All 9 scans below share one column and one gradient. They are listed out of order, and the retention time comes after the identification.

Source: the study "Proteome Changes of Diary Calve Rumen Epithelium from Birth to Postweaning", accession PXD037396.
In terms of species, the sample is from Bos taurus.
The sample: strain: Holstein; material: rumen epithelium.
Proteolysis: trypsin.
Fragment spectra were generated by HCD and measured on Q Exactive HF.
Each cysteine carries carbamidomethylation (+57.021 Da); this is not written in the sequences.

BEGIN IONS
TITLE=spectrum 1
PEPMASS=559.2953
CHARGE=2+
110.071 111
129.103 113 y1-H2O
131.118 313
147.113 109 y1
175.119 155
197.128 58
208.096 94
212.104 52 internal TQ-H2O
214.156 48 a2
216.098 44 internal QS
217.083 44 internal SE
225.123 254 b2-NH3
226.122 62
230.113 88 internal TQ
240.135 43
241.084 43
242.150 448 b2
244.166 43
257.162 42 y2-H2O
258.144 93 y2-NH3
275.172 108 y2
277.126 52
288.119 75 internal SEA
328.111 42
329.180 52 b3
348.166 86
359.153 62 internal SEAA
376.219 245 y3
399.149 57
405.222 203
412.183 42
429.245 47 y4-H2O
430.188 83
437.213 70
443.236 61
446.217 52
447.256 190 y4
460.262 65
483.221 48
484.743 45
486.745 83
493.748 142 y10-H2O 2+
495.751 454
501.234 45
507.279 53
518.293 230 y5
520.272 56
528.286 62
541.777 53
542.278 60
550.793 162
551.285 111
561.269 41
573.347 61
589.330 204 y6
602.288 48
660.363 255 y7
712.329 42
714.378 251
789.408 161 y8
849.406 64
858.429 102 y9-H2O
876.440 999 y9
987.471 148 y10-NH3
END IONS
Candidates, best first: {"LQSEAAAATQK": "99%"}
Elution time: 8.4 minutes

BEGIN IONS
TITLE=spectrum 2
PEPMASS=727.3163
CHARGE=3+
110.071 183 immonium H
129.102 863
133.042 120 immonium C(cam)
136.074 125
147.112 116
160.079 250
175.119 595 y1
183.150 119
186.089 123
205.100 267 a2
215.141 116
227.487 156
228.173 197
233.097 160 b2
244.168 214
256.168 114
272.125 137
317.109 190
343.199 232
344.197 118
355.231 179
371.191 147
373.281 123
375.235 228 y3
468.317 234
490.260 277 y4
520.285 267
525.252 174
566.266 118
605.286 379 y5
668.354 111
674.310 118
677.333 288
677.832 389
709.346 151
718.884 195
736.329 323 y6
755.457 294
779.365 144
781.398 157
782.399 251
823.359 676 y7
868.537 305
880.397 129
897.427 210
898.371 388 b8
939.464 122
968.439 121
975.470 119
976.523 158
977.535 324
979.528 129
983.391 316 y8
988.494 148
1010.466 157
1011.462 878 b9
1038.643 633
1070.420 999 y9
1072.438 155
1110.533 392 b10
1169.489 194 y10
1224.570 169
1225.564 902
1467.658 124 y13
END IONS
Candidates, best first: {"MTVDEHGQLVSCSMDDTVR": "99%"}
Elution time: 29.4 minutes

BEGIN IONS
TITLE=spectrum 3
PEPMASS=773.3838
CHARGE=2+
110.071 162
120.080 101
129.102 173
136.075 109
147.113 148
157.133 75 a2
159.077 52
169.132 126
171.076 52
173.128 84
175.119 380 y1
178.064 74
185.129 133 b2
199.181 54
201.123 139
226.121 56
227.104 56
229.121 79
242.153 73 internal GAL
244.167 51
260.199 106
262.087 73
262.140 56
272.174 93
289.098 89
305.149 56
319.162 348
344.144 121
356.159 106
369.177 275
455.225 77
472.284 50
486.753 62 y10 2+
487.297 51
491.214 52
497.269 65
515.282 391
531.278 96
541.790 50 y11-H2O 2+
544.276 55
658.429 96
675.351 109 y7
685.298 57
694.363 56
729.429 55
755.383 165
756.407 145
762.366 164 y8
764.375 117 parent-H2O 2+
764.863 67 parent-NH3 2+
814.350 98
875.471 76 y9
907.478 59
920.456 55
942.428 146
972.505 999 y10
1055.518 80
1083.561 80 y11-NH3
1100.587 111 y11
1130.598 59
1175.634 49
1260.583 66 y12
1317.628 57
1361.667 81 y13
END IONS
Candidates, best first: {"IATCQPLSGALDSGR": "99%"}
Elution time: 30.3 minutes

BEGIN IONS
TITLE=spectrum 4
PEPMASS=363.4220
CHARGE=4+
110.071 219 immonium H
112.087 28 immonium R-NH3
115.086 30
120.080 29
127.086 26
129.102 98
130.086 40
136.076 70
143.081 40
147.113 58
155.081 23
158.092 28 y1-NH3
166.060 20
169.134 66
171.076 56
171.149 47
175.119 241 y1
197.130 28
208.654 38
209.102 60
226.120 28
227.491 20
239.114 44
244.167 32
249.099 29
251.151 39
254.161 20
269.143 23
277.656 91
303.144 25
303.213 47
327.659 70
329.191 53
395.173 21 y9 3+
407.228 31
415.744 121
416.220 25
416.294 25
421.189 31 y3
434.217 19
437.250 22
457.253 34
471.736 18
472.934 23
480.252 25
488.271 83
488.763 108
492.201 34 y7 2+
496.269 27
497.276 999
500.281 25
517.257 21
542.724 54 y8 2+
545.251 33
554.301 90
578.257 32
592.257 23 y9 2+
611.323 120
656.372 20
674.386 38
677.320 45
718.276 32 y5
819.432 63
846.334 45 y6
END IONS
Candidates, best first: {"APVVTHQCHMDR": "99%"}
Elution time: 8.1 minutes

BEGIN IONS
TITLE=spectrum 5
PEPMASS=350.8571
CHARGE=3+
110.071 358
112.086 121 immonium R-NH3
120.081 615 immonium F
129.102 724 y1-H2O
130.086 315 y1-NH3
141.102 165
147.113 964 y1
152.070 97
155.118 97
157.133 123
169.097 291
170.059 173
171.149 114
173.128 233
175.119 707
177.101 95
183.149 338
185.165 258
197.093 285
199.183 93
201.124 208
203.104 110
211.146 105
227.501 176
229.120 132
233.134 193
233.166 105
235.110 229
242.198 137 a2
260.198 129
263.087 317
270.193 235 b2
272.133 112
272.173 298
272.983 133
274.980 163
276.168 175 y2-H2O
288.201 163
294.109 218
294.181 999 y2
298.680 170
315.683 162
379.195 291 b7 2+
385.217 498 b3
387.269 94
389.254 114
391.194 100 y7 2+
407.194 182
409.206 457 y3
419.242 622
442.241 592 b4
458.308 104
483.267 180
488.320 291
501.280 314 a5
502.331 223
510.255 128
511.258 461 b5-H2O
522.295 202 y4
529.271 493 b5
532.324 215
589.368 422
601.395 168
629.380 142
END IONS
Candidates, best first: {"RLDGSLDFK": "99%"}
Elution time: 24.2 minutes

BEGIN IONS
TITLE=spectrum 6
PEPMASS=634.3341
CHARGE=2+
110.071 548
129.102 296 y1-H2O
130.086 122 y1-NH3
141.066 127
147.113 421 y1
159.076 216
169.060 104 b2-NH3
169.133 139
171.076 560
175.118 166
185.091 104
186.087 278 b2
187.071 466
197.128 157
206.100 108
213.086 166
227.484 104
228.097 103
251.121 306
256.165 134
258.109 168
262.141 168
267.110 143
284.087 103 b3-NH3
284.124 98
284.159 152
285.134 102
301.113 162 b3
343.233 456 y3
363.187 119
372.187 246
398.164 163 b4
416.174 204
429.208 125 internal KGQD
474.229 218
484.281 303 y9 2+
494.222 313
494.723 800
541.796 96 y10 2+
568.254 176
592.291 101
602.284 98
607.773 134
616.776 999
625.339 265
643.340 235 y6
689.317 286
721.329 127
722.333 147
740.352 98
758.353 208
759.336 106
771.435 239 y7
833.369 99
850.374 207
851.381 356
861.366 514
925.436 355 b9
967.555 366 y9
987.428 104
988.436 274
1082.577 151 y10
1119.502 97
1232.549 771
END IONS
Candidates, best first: {"GQDPVKGQDPVK": "99%"}
Elution time: 9.1 minutes

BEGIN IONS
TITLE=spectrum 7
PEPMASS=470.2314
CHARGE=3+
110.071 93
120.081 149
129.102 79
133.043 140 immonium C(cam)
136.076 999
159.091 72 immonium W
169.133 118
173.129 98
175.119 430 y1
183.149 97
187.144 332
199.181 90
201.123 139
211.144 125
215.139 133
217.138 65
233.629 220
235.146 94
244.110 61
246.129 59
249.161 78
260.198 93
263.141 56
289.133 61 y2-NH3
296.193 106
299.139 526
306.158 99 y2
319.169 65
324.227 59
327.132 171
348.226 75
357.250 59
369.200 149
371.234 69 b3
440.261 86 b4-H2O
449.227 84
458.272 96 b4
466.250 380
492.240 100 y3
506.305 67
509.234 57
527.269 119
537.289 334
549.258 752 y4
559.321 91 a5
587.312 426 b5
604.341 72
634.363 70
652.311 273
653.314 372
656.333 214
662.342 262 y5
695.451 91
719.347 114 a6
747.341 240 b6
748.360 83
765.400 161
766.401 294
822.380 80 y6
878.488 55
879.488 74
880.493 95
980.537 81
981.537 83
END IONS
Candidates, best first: {"RLTSECLGWMR": "99%"}
Likely co-fragmented peptide: YYVTIIDAPGHR, charge 3, m/z 468.91; its peaks: 327.13 b2; 369.20 y3; 466.25 y4; 537.29 y5; 652.31 y6; 765.40 y7
Elution time: 32.7 minutes

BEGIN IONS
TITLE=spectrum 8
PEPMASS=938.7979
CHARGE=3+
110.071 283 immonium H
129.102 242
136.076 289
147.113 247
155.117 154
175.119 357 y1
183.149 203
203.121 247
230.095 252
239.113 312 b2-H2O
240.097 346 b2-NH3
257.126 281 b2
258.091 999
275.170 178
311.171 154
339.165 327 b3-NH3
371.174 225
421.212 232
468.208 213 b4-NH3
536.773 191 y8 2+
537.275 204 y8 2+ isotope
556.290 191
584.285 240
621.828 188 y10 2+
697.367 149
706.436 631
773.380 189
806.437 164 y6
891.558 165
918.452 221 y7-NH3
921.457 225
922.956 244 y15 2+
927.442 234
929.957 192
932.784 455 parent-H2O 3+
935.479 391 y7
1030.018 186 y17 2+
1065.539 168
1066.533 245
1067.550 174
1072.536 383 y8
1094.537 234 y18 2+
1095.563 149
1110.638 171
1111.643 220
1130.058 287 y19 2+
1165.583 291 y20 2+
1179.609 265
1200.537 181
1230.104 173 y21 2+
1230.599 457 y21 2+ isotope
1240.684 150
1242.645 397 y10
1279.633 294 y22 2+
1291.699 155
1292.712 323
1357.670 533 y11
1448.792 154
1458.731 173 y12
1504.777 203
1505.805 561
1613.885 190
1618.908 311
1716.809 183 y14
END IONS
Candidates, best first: {"QQVEAAETIKEETDGLHEELEFIR": "99%"}
Elution time: 51.3 minutes

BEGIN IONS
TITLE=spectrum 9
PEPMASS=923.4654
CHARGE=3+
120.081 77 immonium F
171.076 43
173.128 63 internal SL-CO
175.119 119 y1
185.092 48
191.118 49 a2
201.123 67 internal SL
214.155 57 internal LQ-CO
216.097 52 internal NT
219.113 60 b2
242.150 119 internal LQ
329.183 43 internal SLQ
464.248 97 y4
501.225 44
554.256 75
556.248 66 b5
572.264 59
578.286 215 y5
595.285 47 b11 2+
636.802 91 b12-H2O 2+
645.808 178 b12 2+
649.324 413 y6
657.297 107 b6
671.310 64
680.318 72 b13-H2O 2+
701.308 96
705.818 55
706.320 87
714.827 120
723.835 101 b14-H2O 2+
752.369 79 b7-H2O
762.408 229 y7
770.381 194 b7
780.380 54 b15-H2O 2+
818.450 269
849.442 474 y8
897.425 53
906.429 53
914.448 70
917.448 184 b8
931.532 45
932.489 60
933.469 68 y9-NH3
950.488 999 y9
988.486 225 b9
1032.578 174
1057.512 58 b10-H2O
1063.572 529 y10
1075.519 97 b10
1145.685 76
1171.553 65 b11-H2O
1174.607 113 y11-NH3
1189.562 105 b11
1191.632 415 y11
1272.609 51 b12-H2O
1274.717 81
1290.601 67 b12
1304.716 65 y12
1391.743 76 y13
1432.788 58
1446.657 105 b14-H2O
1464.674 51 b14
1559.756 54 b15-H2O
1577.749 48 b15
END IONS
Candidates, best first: {"FAAEHTIFASNTSSLQITSLANSTTR": "99%"}
Elution time: 47.9 minutes